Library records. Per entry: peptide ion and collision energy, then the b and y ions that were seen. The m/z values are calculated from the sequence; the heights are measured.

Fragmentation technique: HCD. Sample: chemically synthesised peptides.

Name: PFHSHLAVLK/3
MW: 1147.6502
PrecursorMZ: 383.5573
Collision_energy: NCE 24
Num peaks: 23
147.113 538 y1
245.128 161 b2
260.197 372 y2
272.197 20 y5++
303.643 328 b5++
340.726 84 y6++
359.265 174 y3
360.185 388 b6++
382.187 71 b3
395.703 999 b7++
430.302 559 y4
445.238 562 b8++
452.772 894 y8++
469.219 58 b4
501.780 60 b9++
526.306 815 y9++
543.386 372 y5
606.278 248 b5
680.445 145 y6
719.362 55 b6
767.477 416 y7
790.399 210 b7
889.468 182 b8

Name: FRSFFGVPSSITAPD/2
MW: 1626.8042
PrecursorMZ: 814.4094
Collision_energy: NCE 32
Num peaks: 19
134.045 9 y1
231.098 999 y2
302.135 92 y3
304.177 12 b2
421.221 12 b7++
469.748 13 b8++
538.277 18 b4
556.780 10 b10++
663.846 25 b12++
685.346 32 b5
699.364 12 b13++
742.367 63 b6
787.383 28 y8
841.436 509 b7
1025.520 30 b9
1112.552 78 b10
1225.636 54 b11
1326.684 66 b12
1397.721 219 b13

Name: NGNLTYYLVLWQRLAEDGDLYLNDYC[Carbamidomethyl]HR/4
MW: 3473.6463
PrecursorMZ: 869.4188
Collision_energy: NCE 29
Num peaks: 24
172.072 602 b2
175.119 823 y1
286.115 999 b3
399.199 431 b4
432.674 286 y6++
489.217 417 y7++
570.748 336 y8++
627.290 420 y9++
635.272 260 y4
750.299 350 y5
813.050 346 y19+++
846.073 291 y20+++
864.342 862 y6
883.767 338 y21+++
903.489 399 b15++
938.122 395 y22+++
977.426 769 y7
992.476 455 y23+++
1026.159 639 y24+++
1038.526 322 b9
1069.490 391 y17++
1162.529 696 y18++
1219.071 760 y19++
1268.605 405 y20++

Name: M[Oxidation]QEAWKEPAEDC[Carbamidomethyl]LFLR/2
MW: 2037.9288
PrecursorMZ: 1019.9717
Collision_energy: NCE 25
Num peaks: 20
175.119 71 y1
276.101 119 b2
405.144 166 b3
435.271 27 y3
476.181 293 b4
662.260 218 b5
708.386 273 y5
782.385 80 y12++
790.355 72 b6
817.903 112 y13++
823.413 101 y6
882.425 118 y14++
919.398 410 b7
1120.546 999 y9
1216.530 30 b10
1249.588 609 y10
1331.557 129 b11
1377.683 369 y11
1563.762 208 y12
1634.800 135 y13

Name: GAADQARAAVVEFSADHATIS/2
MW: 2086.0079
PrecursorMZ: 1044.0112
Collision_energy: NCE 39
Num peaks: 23
110.071 999 immonium H
129.066 35 b2
200.103 32 b3
219.134 11 y2
315.130 46 b4
443.188 19 b5
456.238 48 b10++
505.773 39 b11++
514.226 18 b6
528.278 19 y5
570.294 36 b12++
670.327 56 b7
741.364 31 b8
812.401 93 b9
848.906 108 b17++
884.424 57 b18++
911.469 216 b10
1010.538 136 b11
1139.580 292 b12
1286.649 45 b13
1373.681 38 b14
1444.718 38 b15
1559.745 501 b16

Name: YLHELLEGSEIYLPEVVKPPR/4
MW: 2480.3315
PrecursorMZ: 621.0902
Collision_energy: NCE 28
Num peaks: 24
175.119 33 y1
249.163 125 y4++
277.155 98 b2
369.224 85 y3
437.599 73 y11+++
449.737 38 b7++
461.279 768 y8++
497.319 36 y4
517.821 335 y9++
521.764 29 b9++
543.256 33 b4
586.285 116 b10++
596.388 43 y5
599.353 999 y10++
655.895 465 y11++
720.417 139 y12++
763.932 44 y13++
769.424 111 b6
792.443 107 y14++
898.467 118 b7
921.552 176 y8
955.488 87 b8
1042.520 62 b9
1171.563 131 b10

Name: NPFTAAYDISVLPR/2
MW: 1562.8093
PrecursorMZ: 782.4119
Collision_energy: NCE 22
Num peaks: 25
175.119 19 y1
212.103 231 b2
272.172 578 y2
359.171 438 b3
385.256 652 y3
460.219 359 b4
484.324 146 y4
531.256 261 b5
571.356 370 y5
602.293 517 b6
676.864 202 y12++
684.440 225 y6
725.390 519 y13++
765.357 227 b7
799.467 559 y7
880.384 167 b8
962.531 999 y8
993.468 199 b9
1033.568 852 y9
1080.500 88 b10
1104.605 906 y10
1179.568 137 b11
1205.652 688 y11
1292.652 215 b12
1352.721 192 y12

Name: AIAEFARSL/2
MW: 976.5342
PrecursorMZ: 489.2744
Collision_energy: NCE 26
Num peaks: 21
132.102 9 y1
185.128 397 b2
219.134 18 y2
256.166 112 b3
297.174 18 y5++
361.695 6 y6++
375.235 38 y3
380.211 3 b7++
385.208 37 b4
397.214 31 y7++
423.727 3 b8++
446.272 134 y4
453.756 16 y8++
532.277 6 b5
593.341 368 y5
603.314 2 b6
722.383 258 y6
759.415 14 b7
793.420 999 y7
846.447 8 b8
906.504 8 y8

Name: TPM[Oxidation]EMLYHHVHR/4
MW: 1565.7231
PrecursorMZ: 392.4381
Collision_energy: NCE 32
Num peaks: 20
156.593 46 y2++
175.119 437 y1
199.108 43 b2
274.656 371 y4++
283.481 70 y6+++
312.178 296 y2
343.186 597 y5++
346.143 62 b3
411.246 434 y3
424.717 289 y6++
475.186 361 b4
481.259 215 y7++
546.780 106 y8++
548.305 999 y4
606.226 69 b5
611.301 56 y9++
684.819 37 y10++
685.364 248 y5
848.427 96 y6
961.511 32 y7

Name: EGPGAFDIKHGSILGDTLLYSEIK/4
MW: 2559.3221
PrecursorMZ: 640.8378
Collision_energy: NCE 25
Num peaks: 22
147.113 22 y1
260.197 25 y2
320.171 27 y5++
376.713 59 y6++
389.239 7 y3
433.255 12 y7++
476.271 89 y4
532.267 17 b16+++
565.949 54 b17+++
639.335 314 y5
641.339 999 b19+++
655.330 16 b13++
711.872 19 b14++
740.383 17 b15++
752.419 234 y6
797.897 77 b16++
805.413 12 b23+++
823.443 8 y15++
848.420 242 b17++
865.503 24 y7
904.963 177 b18++
961.505 27 b19++

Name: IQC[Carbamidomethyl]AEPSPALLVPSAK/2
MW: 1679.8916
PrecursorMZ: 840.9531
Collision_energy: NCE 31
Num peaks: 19
147.113 68 y1
218.150 44 y2
242.150 402 b2
305.182 23 y3
402.181 220 b3
402.235 803 y4
448.284 57 y9++
473.218 71 b4
501.303 223 y5
602.260 84 b5
614.387 83 y6
727.471 55 y7
895.561 162 y9
982.593 54 y10
1079.646 999 y11
1180.603 29 b11
1208.688 139 y12
1279.726 128 y13
1439.756 247 y14